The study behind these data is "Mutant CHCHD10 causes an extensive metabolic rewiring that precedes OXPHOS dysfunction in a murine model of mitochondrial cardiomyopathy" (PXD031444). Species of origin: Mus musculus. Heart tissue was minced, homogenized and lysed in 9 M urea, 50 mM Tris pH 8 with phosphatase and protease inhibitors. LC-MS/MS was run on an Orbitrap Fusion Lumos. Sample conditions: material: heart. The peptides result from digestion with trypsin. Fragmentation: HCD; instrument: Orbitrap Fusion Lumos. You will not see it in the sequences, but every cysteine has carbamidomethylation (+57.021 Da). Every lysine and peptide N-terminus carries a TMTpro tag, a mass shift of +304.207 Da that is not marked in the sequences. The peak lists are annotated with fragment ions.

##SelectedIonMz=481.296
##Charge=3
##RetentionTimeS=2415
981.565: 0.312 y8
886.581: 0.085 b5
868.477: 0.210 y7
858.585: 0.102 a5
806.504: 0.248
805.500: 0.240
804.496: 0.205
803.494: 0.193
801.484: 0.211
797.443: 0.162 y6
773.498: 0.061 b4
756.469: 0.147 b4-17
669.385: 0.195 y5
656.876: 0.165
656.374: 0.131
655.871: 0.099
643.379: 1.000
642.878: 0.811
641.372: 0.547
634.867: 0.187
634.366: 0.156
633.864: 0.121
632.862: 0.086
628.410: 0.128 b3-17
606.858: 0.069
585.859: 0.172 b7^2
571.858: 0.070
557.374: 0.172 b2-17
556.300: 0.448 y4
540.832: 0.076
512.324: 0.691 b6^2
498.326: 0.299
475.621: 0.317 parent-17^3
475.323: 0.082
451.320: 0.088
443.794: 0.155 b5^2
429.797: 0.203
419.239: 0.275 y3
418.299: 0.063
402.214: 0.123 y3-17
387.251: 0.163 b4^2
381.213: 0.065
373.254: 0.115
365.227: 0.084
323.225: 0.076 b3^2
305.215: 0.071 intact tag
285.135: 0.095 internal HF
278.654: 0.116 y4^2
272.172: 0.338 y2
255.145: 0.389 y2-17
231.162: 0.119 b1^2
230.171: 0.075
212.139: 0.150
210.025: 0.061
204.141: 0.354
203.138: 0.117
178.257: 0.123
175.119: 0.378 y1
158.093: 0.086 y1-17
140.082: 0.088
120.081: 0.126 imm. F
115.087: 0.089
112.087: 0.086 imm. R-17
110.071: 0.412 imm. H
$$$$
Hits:
- RLAQIHFPR	firm, 99%
PTMs: only the fixed ones
Monoisotopic mass: 1440.8638 Da
Backbone bonds with an ion: 8 of 8
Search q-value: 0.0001